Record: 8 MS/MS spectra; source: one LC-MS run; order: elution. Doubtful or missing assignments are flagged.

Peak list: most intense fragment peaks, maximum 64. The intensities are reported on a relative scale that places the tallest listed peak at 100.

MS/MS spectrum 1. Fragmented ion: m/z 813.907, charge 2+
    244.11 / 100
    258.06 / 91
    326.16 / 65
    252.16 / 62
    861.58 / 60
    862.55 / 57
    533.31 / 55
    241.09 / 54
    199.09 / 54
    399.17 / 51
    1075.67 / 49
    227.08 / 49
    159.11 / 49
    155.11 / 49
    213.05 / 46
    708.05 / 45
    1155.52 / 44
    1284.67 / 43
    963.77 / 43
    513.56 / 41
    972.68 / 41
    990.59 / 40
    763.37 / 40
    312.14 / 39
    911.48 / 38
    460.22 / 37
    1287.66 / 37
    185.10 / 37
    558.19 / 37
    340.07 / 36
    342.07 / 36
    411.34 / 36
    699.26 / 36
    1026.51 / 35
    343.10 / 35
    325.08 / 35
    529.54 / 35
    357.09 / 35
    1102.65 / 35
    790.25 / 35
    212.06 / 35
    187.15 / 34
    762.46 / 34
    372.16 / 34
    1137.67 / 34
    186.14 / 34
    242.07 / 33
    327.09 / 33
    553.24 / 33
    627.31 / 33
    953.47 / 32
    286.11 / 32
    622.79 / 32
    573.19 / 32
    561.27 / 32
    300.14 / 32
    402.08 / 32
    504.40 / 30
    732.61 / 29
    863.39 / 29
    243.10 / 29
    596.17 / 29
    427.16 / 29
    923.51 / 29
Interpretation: AGDVEEDASQLIFPK[Label:13C(6)15N(2)], probability 0.99
Theoretical neutral mass: 1625.8028 Da
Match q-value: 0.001
Source protein: DNA-directed RNA polymerase II subunit RPB4 (POLR2D, O15514)
Location: 10-24
Species: Homo sapiens
Order not fixed by the main ion series: A1-D3, A8-I12
Labelled peaks:
    244.11 / 100 [b3+]
    258.06 / 91 [?]
    326.16 / 65 [?]
    252.16 / 62 [y2+]
    861.58 / 60 [?]
    862.55 / 57 [?]
    533.31 / 55 [?]
    241.09 / 54 [?]
    199.09 / 54 [?]
    399.17 / 51 [y3+]
    1075.67 / 49 [?]
    227.08 / 49 [?]
    159.11 / 49 [?]
    155.11 / 49 [y1+]
    213.05 / 46 [?]
    708.05 / 45 [?]
    1155.52 / 44 [y10+]
    1284.67 / 43 [y11+]
    963.77 / 43 [?]
    513.56 / 41 [?]
    972.68 / 41 [?]
    990.59 / 40 [?]
    763.37 / 40 [?]
    312.14 / 39 [?]
    911.48 / 38 [y8+]
    460.22 / 37 [?]
    1287.66 / 37 [?]
    185.10 / 37 [?]
    558.19 / 37 [?]
    340.07 / 36 [?]
    342.07 / 36 [?]
    411.34 / 36 [?]
    699.26 / 36 [?]
    1026.51 / 35 [y9+]
    343.10 / 35 [?]
    325.08 / 35 [?]
    529.54 / 35 [?]
    357.09 / 35 [?]
    1102.65 / 35 [?]
    790.25 / 35 [?]
    212.06 / 35 [?]
    187.15 / 34 [?]
    762.46 / 34 [?]
    372.16 / 34 [?]
    1137.67 / 34 [?]
    186.14 / 34 [?]
    242.07 / 33 [?]
    327.09 / 33 [?]
    553.24 / 33 [?]
    627.31 / 33 [?]
    953.47 / 32 [?]
    286.11 / 32 [?]
    622.79 / 32 [?]
    573.19 / 32 [?]
    561.27 / 32 [?]
    300.14 / 32 [?]
    402.08 / 32 [?]
    504.40 / 30 [?]
    732.61 / 29 [?]
    863.39 / 29 [?]
    243.10 / 29 [?]
    596.17 / 29 [?]
    427.16 / 29 [?]
    923.51 / 29 [?]

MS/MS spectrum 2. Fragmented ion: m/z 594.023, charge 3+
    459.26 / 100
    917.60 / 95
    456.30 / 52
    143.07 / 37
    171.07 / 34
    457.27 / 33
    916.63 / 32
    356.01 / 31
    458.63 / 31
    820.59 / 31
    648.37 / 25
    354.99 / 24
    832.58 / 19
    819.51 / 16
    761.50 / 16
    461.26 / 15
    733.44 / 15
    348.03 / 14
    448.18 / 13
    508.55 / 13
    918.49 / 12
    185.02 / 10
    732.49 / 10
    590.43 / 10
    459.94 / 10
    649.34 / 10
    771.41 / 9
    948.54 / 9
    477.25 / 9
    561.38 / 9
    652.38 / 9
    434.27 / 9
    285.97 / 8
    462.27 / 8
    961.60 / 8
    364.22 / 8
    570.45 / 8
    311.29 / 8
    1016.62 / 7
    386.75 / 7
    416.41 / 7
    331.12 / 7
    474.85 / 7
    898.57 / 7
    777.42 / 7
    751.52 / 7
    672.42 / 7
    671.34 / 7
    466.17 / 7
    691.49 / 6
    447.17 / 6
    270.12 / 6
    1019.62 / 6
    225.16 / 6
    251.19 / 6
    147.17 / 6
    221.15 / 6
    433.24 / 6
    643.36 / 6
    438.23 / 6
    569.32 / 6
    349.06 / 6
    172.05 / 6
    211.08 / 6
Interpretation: ILHLLTQEALSIHGVK[Label:13C(6)15N(2)], probability 0.99
Theoretical neutral mass: 1779.0498 Da
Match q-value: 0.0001
Source protein: Delta-1-pyrroline-5-carboxylate synthase (ALDH18A1, P54886)
Location: 515-530
Species: Homo sapiens
Order not fixed by the main ion series: G14-K16
Labelled peaks:
    459.26 / 100 [b4-H2O+]
    917.60 / 95 [?]
    456.30 / 52 [?]
    143.07 / 37 [?]
    171.07 / 34 [?]
    457.27 / 33 [?]
    916.63 / 32 [?]
    356.01 / 31 [?]
    458.63 / 31 [?]
    820.59 / 31 [?]
    648.37 / 25 [y6+]
    354.99 / 24 [?]
    832.58 / 19 [y8+]
    819.51 / 16 [b7+]
    761.50 / 16 [y7+]
    461.26 / 15 [?]
    733.44 / 15 [?]
    348.03 / 14 [?]
    448.18 / 13 [y4+]
    508.55 / 13 [?]
    918.49 / 12 [?]
    185.02 / 10 [?]
    732.49 / 10 [?]
    590.43 / 10 [b5+]
    459.94 / 10 [?]
    649.34 / 10 [y6+ M+1]
    771.41 / 9 [?]
    948.54 / 9 [b8+]
    477.25 / 9 [b4+]
    561.38 / 9 [y5+]
    652.38 / 9 [y12++]
    434.27 / 9 [?]
    285.97 / 8 [?]
    462.27 / 8 [?]
    961.60 / 8 [y9+]
    364.22 / 8 [b3+]
    570.45 / 8 [?]
    311.29 / 8 [y3+]
    1016.62 / 7 [?]
    386.75 / 7 [?]
    416.41 / 7 [?]
    331.12 / 7 [?]
    474.85 / 7 [b8++]
    898.57 / 7 [?]
    777.42 / 7 [y14++]
    751.52 / 7 [?]
    672.42 / 7 [?]
    671.34 / 7 [?]
    466.17 / 7 [?]
    691.49 / 6 [b6+]
    447.17 / 6 [?]
    270.12 / 6 [?]
    1019.62 / 6 [b9+]
    225.16 / 6 [?]
    251.19 / 6 [?]
    147.17 / 6 [?]
    221.15 / 6 [?]
    433.24 / 6 [?]
    643.36 / 6 [y12-H2O++]
    438.23 / 6 [?]
    569.32 / 6 [?]
    349.06 / 6 [?]
    172.05 / 6 [?]
    211.08 / 6 [?]

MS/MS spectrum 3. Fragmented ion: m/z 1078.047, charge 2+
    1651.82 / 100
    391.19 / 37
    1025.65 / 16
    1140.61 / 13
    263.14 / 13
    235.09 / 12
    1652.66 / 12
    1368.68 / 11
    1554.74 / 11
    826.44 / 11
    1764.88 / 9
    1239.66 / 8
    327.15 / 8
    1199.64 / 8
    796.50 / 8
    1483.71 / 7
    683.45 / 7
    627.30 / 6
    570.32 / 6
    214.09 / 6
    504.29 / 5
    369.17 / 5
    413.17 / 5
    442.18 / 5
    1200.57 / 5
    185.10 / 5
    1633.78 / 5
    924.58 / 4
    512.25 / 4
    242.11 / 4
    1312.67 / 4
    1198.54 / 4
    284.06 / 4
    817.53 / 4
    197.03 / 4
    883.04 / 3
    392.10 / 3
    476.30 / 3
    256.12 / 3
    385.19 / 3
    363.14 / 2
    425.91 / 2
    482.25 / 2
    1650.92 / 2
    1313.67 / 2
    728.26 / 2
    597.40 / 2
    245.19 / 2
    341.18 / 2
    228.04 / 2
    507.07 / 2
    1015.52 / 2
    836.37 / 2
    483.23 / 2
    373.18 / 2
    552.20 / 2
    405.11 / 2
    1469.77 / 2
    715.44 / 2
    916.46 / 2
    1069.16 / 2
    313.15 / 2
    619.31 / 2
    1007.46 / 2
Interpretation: YVQLPADEVDTQLLQDAAR[Label:13C(6)15N(4)], probability 0.99
Theoretical neutral mass: 2154.0832 Da
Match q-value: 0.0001
Source protein: U6 snRNA-associated Sm-like protein LSm2 (LSM2, Q9Y333)
Location: 69-87
Species: Homo sapiens
Order not fixed by the main ion series: Y1-V2
Labelled peaks:
    1651.82 / 100 [y15+]
    391.19 / 37 [b3+]
    1025.65 / 16 [y9+]
    1140.61 / 13 [y10+]
    263.14 / 13 [b2+]
    235.09 / 12 [a2+]
    1652.66 / 12 [y15+ M+1]
    1368.68 / 11 [y12+]
    1554.74 / 11 [y14+]
    826.44 / 11 [y15++]
    1764.88 / 9 [y16+]
    1239.66 / 8 [y11+]
    327.15 / 8 [y3+]
    1199.64 / 8 [?]
    796.50 / 8 [y7+]
    1483.71 / 7 [y13+]
    683.45 / 7 [y6+]
    627.30 / 6 [?]
    570.32 / 6 [y5+]
    214.09 / 6 [?]
    504.29 / 5 [b4+]
    369.17 / 5 [?]
    413.17 / 5 [?]
    442.18 / 5 [y4+]
    1200.57 / 5 [?]
    185.10 / 5 [y1+]
    1633.78 / 5 [y15-H2O+]
    924.58 / 4 [y8+]
    512.25 / 4 [?]
    242.11 / 4 [?]
    1312.67 / 4 [?]
    1198.54 / 4 [?]
    284.06 / 4 [?]
    817.53 / 4 [y15-H2O++]
    197.03 / 4 [?]
    883.04 / 3 [y16++]
    392.10 / 3 [b3+ M+1]
    476.30 / 3 [a4+]
    256.12 / 3 [y2+]
    385.19 / 3 [?]
    363.14 / 2 [a3+]
    425.91 / 2 [?]
    482.25 / 2 [?]
    1650.92 / 2 [?]
    1313.67 / 2 [?]
    728.26 / 2 [?]
    597.40 / 2 [?]
    245.19 / 2 [b2-H2O+]
    341.18 / 2 [?]
    228.04 / 2 [?]
    507.07 / 2 [?]
    1015.52 / 2 [b9+]
    836.37 / 2 [?]
    483.23 / 2 [?]
    373.18 / 2 [b3-H2O+]
    552.20 / 2 [?]
    405.11 / 2 [?]
    1469.77 / 2 [?]
    715.44 / 2 [?]
    916.46 / 2 [b8+]
    1069.16 / 2 [?]
    313.15 / 2 [?]
    619.31 / 2 [?]
    1007.46 / 2 [?]

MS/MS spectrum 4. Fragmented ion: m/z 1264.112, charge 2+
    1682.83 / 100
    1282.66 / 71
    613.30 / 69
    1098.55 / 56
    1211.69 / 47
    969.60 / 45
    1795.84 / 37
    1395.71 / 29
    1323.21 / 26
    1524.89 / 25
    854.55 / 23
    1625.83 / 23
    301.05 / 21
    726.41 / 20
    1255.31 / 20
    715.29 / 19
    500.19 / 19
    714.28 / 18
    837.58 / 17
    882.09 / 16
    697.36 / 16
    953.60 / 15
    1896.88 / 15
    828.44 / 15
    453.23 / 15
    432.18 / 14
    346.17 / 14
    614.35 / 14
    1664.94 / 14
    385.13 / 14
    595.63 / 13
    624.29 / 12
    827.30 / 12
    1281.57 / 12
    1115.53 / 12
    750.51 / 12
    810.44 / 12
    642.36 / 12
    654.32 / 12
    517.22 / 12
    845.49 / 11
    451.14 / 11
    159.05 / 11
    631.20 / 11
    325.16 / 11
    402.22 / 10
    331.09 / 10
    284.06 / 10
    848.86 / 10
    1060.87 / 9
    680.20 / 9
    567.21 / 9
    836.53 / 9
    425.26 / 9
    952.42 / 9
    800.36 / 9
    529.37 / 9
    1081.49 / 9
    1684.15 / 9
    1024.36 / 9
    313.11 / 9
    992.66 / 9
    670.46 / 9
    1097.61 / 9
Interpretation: WNTDNTLGTEIAIEDQIC[Carbamidomethyl]QGLK[Label:13C(6)15N(2)], probability 0.99
Theoretical neutral mass: 2526.2152 Da
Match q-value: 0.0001
Source protein: Non-selective voltage-gated ion channel VDAC2 (VDAC2, P45880)
Location: 86-107
Species: Homo sapiens
Order not fixed by the main ion series: W1-N2, G20-K22
Labelled peaks:
    1682.83 / 100 [y15+]
    1282.66 / 71 [y11+]
    613.30 / 69 [y5+]
    1098.55 / 56 [y9+]
    1211.69 / 47 [y10+]
    969.60 / 45 [y8+]
    1795.84 / 37 [y16+]
    1395.71 / 29 [y12+]
    1323.21 / 26 [?]
    1524.89 / 25 [y13+]
    854.55 / 23 [y7+]
    1625.83 / 23 [y14+]
    301.05 / 21 [b2+]
    726.41 / 20 [y6+]
    1255.31 / 20 [prec-H2O++]
    715.29 / 19 [b6-NH3+]
    500.19 / 19 [b4-NH3+]
    714.28 / 18 [b6-H2O+]
    837.58 / 17 [?]
    882.09 / 16 [?]
    697.36 / 16 [?]
    953.60 / 15 [?]
    1896.88 / 15 [y17+ or b17-H2O+]
    828.44 / 15 [b7-NH3+]
    453.23 / 15 [y4+]
    432.18 / 14 [?]
    346.17 / 14 [?]
    614.35 / 14 [?]
    1664.94 / 14 [?]
    385.13 / 14 [b3-NH3+]
    595.63 / 13 [?]
    624.29 / 12 [?]
    827.30 / 12 [b7-H2O+]
    1281.57 / 12 [?]
    1115.53 / 12 [b10-NH3+]
    750.51 / 12 [?]
    810.44 / 12 [?]
    642.36 / 12 [?]
    654.32 / 12 [?]
    517.22 / 12 [b4+]
    845.49 / 11 [b7+]
    451.14 / 11 [?]
    159.05 / 11 [?]
    631.20 / 11 [b5+]
    325.16 / 11 [y3+]
    402.22 / 10 [b3+]
    331.09 / 10 [?]
    284.06 / 10 [b2-NH3+]
    848.86 / 10 [?]
    1060.87 / 9 [?]
    680.20 / 9 [?]
    567.21 / 9 [?]
    836.53 / 9 [y7-H2O+]
    425.26 / 9 [?]
    952.42 / 9 [y8-NH3+]
    800.36 / 9 [?]
    529.37 / 9 [?]
    1081.49 / 9 [y9-NH3+]
    1684.15 / 9 [?]
    1024.36 / 9 [?]
    313.11 / 9 [?]
    992.66 / 9 [?]
    670.46 / 9 [?]
    1097.61 / 9 [?]

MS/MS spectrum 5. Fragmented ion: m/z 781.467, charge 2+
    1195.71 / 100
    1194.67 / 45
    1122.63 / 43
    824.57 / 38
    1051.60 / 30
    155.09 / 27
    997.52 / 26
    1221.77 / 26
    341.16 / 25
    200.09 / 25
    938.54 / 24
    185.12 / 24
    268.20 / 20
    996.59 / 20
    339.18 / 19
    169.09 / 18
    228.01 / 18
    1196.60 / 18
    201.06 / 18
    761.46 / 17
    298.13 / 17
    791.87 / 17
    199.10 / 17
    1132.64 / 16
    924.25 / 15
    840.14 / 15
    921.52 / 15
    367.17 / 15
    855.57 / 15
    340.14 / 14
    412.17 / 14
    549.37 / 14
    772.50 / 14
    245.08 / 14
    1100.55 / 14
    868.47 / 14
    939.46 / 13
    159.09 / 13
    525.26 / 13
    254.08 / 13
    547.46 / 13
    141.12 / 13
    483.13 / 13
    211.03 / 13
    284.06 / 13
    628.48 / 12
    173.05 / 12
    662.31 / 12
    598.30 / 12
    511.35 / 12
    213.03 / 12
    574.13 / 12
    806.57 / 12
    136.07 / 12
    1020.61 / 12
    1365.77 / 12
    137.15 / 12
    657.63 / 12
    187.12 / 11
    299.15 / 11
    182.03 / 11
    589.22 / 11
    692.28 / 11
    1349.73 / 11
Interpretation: IVQVALNGLENILR[Label:13C(6)15N(4)], probability 0.99
Theoretical neutral mass: 1560.9227 Da
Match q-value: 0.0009
Order not fixed by the main ion series: I1-V2, G8-E10, N11-I12, L13-R14
Labelled peaks:
    1195.71 / 100 [?]
    1194.67 / 45 [?]
    1122.63 / 43 [y10+]
    824.57 / 38 [y7+]
    1051.60 / 30 [y9+]
    155.09 / 27 [?]
    997.52 / 26 [?]
    1221.77 / 26 [y11+]
    341.16 / 25 [b3+]
    200.09 / 25 [?]
    938.54 / 24 [y8+]
    185.12 / 24 [y1+ or a2+]
    268.20 / 20 [?]
    996.59 / 20 [?]
    339.18 / 19 [?]
    169.09 / 18 [?]
    228.01 / 18 [?]
    1196.60 / 18 [?]
    201.06 / 18 [?]
    761.46 / 17 [?]
    298.13 / 17 [y2+]
    791.87 / 17 [?]
    199.10 / 17 [?]
    1132.64 / 16 [?]
    924.25 / 15 [?]
    840.14 / 15 [?]
    921.52 / 15 [y8-NH3+]
    367.17 / 15 [?]
    855.57 / 15 [?]
    340.14 / 14 [?]
    412.17 / 14 [?]
    549.37 / 14 [?]
    772.50 / 14 [prec-H2O++]
    245.08 / 14 [?]
    1100.55 / 14 [?]
    868.47 / 14 [?]
    939.46 / 13 [y8+ M+1]
    159.09 / 13 [?]
    525.26 / 13 [y4+]
    254.08 / 13 [?]
    547.46 / 13 [?]
    141.12 / 13 [?]
    483.13 / 13 [?]
    211.03 / 13 [?]
    284.06 / 13 [?]
    628.48 / 12 [?]
    173.05 / 12 [?]
    662.31 / 12 [?]
    598.30 / 12 [?]
    511.35 / 12 [b5+]
    213.03 / 12 [b2+]
    574.13 / 12 [?]
    806.57 / 12 [?]
    136.07 / 12 [?]
    1020.61 / 12 [b10-NH3+]
    1365.77 / 12 [?]
    137.15 / 12 [?]
    657.63 / 12 [?]
    187.12 / 11 [?]
    299.15 / 11 [?]
    182.03 / 11 [?]
    589.22 / 11 [?]
    692.28 / 11 [?]
    1349.73 / 11 [y12+]

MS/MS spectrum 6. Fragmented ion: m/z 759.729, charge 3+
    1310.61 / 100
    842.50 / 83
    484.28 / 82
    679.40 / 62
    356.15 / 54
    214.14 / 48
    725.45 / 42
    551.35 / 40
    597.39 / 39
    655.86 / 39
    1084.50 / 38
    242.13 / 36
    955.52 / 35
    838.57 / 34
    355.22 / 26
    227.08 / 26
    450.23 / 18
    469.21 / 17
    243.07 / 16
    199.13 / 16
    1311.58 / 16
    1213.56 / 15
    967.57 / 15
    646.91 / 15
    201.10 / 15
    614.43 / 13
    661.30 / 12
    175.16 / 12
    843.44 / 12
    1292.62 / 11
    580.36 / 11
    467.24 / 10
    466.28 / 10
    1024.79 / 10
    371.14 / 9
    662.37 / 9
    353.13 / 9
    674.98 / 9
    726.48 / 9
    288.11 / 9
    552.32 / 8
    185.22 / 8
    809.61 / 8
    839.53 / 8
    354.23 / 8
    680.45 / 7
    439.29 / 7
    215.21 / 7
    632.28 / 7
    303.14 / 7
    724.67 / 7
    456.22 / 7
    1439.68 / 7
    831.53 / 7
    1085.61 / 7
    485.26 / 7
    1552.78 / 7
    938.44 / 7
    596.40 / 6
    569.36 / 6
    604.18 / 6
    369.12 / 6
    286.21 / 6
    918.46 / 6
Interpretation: [Carbamidomethyl]-ALLELQLEPEELYQTFQR, probability 0.75
Labelled peaks:
    1310.61 / 100 [y10+]
    842.50 / 83 [y6+]
    484.28 / 82 [b4+]
    679.40 / 62 [y5+]
    356.15 / 54 [?]
    214.14 / 48 [a2+]
    725.45 / 42 [b6+]
    551.35 / 40 [y4+]
    597.39 / 39 [b5+ or b10++]
    655.86 / 39 [y10++]
    1084.50 / 38 [y8+]
    242.13 / 36 [b2+]
    955.52 / 35 [y7+]
    838.57 / 34 [b7+]
    355.22 / 26 [b3+]
    227.08 / 26 [?]
    450.23 / 18 [y3+]
    469.21 / 17 [?]
    243.07 / 16 [?]
    199.13 / 16 [?]
    1311.58 / 16 [y10+ M+1]
    1213.56 / 15 [y9+]
    967.57 / 15 [b8+]
    646.91 / 15 [y10-H2O++]
    201.10 / 15 [?]
    614.43 / 13 [?]
    661.30 / 12 [y5-H2O+]
    175.16 / 12 [y1+]
    843.44 / 12 [y6+ M+1]
    1292.62 / 11 [y10-H2O+]
    580.36 / 11 [b5-NH3+]
    467.24 / 10 [b4-NH3+]
    466.28 / 10 [b4-H2O+]
    1024.79 / 10 [?]
    371.14 / 9 [?]
    662.37 / 9 [?]
    353.13 / 9 [?]
    674.98 / 9 [?]
    726.48 / 9 [b6+ M+1]
    288.11 / 9 [?]
    552.32 / 8 [y4+ M+1]
    185.22 / 8 [?]
    809.61 / 8 [?]
    839.53 / 8 [b7+ M+1]
    354.23 / 8 [?]
    680.45 / 7 [y5+ M+1]
    439.29 / 7 [?]
    215.21 / 7 [?]
    632.28 / 7 [?]
    303.14 / 7 [y2+]
    724.67 / 7 [?]
    456.22 / 7 [a4+]
    1439.68 / 7 [y11+]
    831.53 / 7 [?]
    1085.61 / 7 [y8+ M+1]
    485.26 / 7 [b4+ M+1]
    1552.78 / 7 [y12+]
    938.44 / 7 [y7-NH3+]
    596.40 / 6 [?]
    569.36 / 6 [a5+]
    604.18 / 6 [?]
    369.12 / 6 [?]
    286.21 / 6 [y2-NH3+]
    918.46 / 6 [?]

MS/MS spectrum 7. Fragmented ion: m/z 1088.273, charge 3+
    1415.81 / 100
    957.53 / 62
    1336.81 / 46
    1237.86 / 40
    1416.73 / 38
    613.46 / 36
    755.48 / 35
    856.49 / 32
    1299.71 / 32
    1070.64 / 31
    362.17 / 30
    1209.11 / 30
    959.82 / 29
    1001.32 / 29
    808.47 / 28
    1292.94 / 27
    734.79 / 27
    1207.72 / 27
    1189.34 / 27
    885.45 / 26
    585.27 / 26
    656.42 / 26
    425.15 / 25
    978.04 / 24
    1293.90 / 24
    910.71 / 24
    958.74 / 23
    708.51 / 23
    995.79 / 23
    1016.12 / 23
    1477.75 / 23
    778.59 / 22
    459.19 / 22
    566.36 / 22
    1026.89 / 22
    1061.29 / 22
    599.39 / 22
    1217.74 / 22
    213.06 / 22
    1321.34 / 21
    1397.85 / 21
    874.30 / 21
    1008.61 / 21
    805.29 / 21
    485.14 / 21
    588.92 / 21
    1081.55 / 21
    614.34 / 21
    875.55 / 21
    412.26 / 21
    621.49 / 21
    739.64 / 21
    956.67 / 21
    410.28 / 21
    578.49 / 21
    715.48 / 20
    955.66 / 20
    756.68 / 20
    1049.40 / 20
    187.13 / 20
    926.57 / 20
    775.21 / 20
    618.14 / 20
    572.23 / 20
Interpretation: VVYIFGPPVK[Label:13C(6)15N(2)]EPPTDVTPTFLTTGVLSTLR[Label:13C(6)15N(4)], probability 0.90
Theoretical neutral mass: 3261.8020 Da
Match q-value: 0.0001
Source protein: GMP synthase [glutamine-hydrolyzing] (GMPS, P49915)
Location: 560-589
Species: Homo sapiens
Order not fixed by the main ion series: V1-Y3, I4-F5, P7-E11, P12-D15, P18-T19, G24-V25, L26-R30
Labelled peaks:
    1415.81 / 100 [y13+]
    957.53 / 62 [y9+]
    1336.81 / 46 [?]
    1237.86 / 40 [b11+]
    1416.73 / 38 [y13+ M+1]
    613.46 / 36 [?]
    755.48 / 35 [y7+]
    856.49 / 32 [y8+]
    1299.71 / 32 [?]
    1070.64 / 31 [y10+]
    362.17 / 30 [b3+]
    1209.11 / 30 [?]
    959.82 / 29 [?]
    1001.32 / 29 [?]
    808.47 / 28 [y15++]
    1292.94 / 27 [y24++]
    734.79 / 27 [?]
    1207.72 / 27 [?]
    1189.34 / 27 [?]
    885.45 / 26 [?]
    585.27 / 26 [?]
    656.42 / 26 [?]
    425.15 / 25 [?]
    978.04 / 24 [?]
    1293.90 / 24 [?]
    910.71 / 24 [?]
    958.74 / 23 [?]
    708.51 / 23 [y13++]
    995.79 / 23 [?]
    1016.12 / 23 [?]
    1477.75 / 23 [?]
    778.59 / 22 [?]
    459.19 / 22 [?]
    566.36 / 22 [?]
    1026.89 / 22 [?]
    1061.29 / 22 [?]
    599.39 / 22 [y5+]
    1217.74 / 22 [y11+]
    213.06 / 22 [?]
    1321.34 / 21 [y25++]
    1397.85 / 21 [y13-H2O+]
    874.30 / 21 [b16++]
    1008.61 / 21 [?]
    805.29 / 21 [?]
    485.14 / 21 [?]
    588.92 / 21 [?]
    1081.55 / 21 [?]
    614.34 / 21 [?]
    875.55 / 21 [?]
    412.26 / 21 [?]
    621.49 / 21 [?]
    739.64 / 21 [?]
    956.67 / 21 [?]
    410.28 / 21 [?]
    578.49 / 21 [?]
    715.48 / 20 [?]
    955.66 / 20 [?]
    756.68 / 20 [?]
    1049.40 / 20 [?]
    187.13 / 20 [?]
    926.57 / 20 [?]
    775.21 / 20 [?]
    618.14 / 20 [?]
    572.23 / 20 [?]

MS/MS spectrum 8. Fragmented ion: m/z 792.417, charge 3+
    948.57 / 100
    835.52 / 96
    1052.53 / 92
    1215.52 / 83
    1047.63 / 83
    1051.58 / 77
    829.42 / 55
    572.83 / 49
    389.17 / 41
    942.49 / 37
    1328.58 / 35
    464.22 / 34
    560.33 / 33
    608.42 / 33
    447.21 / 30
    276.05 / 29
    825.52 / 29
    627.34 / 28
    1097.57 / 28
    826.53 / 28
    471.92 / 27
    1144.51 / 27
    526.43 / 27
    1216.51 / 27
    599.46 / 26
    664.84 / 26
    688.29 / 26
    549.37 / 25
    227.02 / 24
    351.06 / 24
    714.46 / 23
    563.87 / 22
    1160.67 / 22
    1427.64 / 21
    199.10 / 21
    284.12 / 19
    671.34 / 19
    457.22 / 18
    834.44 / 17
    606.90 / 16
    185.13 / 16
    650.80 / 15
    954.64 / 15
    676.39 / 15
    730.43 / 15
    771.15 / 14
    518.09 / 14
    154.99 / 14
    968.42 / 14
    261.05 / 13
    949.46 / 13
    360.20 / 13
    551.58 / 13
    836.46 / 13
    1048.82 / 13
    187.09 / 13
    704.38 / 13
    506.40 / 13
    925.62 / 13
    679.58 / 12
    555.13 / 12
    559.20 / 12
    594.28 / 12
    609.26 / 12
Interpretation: VNHLYSDLSDALVIFQLYEK[Label:13C(6)15N(2)], probability 0.99
Theoretical neutral mass: 2374.2300 Da
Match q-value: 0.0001
Source protein: Plastin-2 (LCP1, P13796)
Location: 413-432
Species: Homo sapiens
Order not fixed by the main ion series: V1-H3, S6-D7, S9-D10
Labelled peaks:
    948.57 / 100 [y7+]
    835.52 / 96 [y6+]
    1052.53 / 92 [?]
    1215.52 / 83 [b11+]
    1047.63 / 83 [y8+]
    1051.58 / 77 [?]
    829.42 / 55 [b7+]
    572.83 / 49 [b10++]
    389.17 / 41 [?]
    942.49 / 37 [b8+]
    1328.58 / 35 [b12+]
    464.22 / 34 [b4+]
    560.33 / 33 [y4+]
    608.42 / 33 [b11++]
    447.21 / 30 [y3+]
    276.05 / 29 [?]
    825.52 / 29 [?]
    627.34 / 28 [b5+]
    1097.57 / 28 [?]
    826.53 / 28 [?]
    471.92 / 27 [b8++]
    1144.51 / 27 [b10+]
    526.43 / 27 [?]
    1216.51 / 27 [b11+ M+1]
    599.46 / 26 [b11-H2O++]
    664.84 / 26 [b12++ or y11-H2O++]
    688.29 / 26 [y5+]
    549.37 / 25 [?]
    227.02 / 24 [?]
    351.06 / 24 [b3+]
    714.46 / 23 [b6+ or b13++]
    563.87 / 22 [b10-H2O++]
    1160.67 / 22 [y9+]
    1427.64 / 21 [b13+]
    199.10 / 21 [?]
    284.12 / 19 [y2+]
    671.34 / 19 [y5-NH3+]
    457.22 / 18 [?]
    834.44 / 17 [?]
    606.90 / 16 [?]
    185.13 / 16 [?]
    650.80 / 15 [?]
    954.64 / 15 [?]
    676.39 / 15 [?]
    730.43 / 15 [?]
    771.15 / 14 [b14++]
    518.09 / 14 [?]
    154.99 / 14 [y1+]
    968.42 / 14 [?]
    261.05 / 13 [?]
    949.46 / 13 [y7+ M+1]
    360.20 / 13 [?]
    551.58 / 13 [?]
    836.46 / 13 [y6+ M+1]
    1048.82 / 13 [y8+ M+1]
    187.09 / 13 [?]
    704.38 / 13 [?]
    506.40 / 13 [?]
    925.62 / 13 [?]
    679.58 / 12 [?]
    555.13 / 12 [?]
    559.20 / 12 [?]
    594.28 / 12 [?]
    609.26 / 12 [?]

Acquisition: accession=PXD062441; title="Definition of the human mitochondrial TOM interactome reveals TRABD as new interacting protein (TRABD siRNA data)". In terms of species, the sample is from Homo sapiens. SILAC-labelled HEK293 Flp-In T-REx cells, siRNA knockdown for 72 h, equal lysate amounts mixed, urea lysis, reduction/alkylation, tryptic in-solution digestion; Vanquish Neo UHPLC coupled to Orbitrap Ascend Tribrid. Conditions of this sample: strain: HEK293 Flp-In T-REx; material: whole cell lysate; medium: SILAC DMEM high glucose with 10% dialyzed FBS; time: 72 h after siRNA transfection; silac mix: TRABD siRNA versus non-targeting siRNA. Digestion enzyme: trypsin. Peptides were fragmented with HCD and the spectra were recorded on Orbitrap Ascend. Fragment masses are of low resolution, good to about 0.5 m/z.